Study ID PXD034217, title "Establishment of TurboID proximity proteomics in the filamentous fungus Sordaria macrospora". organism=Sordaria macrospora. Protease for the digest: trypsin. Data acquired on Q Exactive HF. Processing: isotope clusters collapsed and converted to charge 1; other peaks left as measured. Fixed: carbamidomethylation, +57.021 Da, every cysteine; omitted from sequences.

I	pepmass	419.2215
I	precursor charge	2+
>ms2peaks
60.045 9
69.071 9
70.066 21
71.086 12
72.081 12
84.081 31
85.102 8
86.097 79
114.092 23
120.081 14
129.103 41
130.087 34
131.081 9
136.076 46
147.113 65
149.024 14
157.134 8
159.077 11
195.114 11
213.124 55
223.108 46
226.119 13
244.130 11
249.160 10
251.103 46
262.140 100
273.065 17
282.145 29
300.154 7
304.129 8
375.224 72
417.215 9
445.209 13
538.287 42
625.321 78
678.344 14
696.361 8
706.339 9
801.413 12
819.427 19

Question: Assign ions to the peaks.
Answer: [(262.140, "y2"), (86.097, "Imm-L/I"), (625.321, "y5"), (375.224, "y3"), (147.113, "y1"), (213.124, "b2"), (136.076, "Imm-Y"), (223.108, "internal-SY-CO"), (251.103, "internal-SY"), (538.287, "y4"), (129.103, "y1-H2O"), (130.087, "y1-NH3"), (84.081, "Imm-K-NH3"), (282.145, "b3-H2O"), (114.092, "a1"), (678.344, "y6-H2O"), (445.209, "b4-H2O"), (159.077, "internal-AS"), (244.130, "y2-H2O"), (195.114, "b2-H2O"), (60.045, "Imm-S"), (131.081, "internal-AS-CO"), (696.361, "y6"), (300.154, "b3")]

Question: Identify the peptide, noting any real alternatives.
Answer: (+27.99)-LASYLDK (confidence 90%)

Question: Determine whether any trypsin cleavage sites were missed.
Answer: No.

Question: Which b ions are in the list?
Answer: b2 and b3.

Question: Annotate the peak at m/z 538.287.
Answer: The ion at m/z 538.287 is y4, corresponding to the last 4 residues (YLDK), charge 1+.

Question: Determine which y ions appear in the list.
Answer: y1, y2, y3, y4, y5 and y6.